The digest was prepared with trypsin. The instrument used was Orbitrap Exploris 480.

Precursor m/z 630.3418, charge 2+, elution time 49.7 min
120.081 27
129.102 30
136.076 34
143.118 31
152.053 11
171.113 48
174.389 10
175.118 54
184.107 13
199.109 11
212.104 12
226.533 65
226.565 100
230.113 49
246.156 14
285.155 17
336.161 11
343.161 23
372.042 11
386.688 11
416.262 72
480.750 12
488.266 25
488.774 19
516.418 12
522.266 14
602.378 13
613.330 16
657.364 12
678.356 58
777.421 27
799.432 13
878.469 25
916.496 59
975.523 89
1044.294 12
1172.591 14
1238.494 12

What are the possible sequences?
1. VANPTVGVFEAR (confidence 99%)

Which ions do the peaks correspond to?
120.081 imm(F), 143.118 a2, 171.113 b2, 175.118 y1, 246.156 y2, 285.155 b3, 488.266 y9^2, 522.266 y4, 678.356 y6, 777.421 y7, 878.469 y8, 975.523 y9

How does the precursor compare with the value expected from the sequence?
Calculated m/z: 630.3408; error: +1.6 ppm.

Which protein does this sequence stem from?
O-acetylhomoserine ami (FOMPIDRAFT_1053367, S8DSV5, Fomitopsis schrenkii), residues 64 to 75.

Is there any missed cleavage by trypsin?
None were missed.

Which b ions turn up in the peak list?
b2 and b3.